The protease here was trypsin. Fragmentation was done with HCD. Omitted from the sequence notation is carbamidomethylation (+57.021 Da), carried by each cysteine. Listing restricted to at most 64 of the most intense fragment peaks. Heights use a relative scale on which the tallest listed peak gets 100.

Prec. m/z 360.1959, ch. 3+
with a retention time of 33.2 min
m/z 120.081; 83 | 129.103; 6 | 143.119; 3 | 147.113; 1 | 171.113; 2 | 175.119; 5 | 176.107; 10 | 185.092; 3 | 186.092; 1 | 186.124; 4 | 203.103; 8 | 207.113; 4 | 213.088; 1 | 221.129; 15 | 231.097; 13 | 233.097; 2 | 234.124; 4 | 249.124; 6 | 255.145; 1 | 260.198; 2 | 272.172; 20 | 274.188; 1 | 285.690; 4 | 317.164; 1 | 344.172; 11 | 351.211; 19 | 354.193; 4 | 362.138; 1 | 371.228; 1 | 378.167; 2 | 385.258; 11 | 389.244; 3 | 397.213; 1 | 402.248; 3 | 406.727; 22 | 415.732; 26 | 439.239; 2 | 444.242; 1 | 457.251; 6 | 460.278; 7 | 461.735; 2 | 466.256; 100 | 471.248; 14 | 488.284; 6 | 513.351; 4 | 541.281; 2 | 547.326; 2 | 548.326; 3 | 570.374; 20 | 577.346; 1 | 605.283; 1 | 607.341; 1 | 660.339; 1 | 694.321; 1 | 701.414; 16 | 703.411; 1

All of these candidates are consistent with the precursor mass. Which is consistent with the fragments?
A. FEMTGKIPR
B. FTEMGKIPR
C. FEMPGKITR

Option B: FTEMGKIPR. Matches among the b and y ions: 8 for A, 13 for B and 3 for C.

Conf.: 0.99
Peaks accounted for:
y1	175.119
y2	272.172
y3	385.258
y4	513.351
y5	570.374
y5++	285.690
y6	701.414
y6++	351.211
y7++	415.732
y8++	466.256
b2	249.124
b3	378.167
b6	694.321
y2-NH3	255.145
y7-H2O++	406.727
y8-H2O++	457.251
a2	221.129
precursor-H2O+++	354.193
GK internal	186.124
TE-CO internal	203.103
TE-H2O internal	213.088
TE internal	231.097
MGK internal	317.164
TEM internal	362.138
immonium F	120.081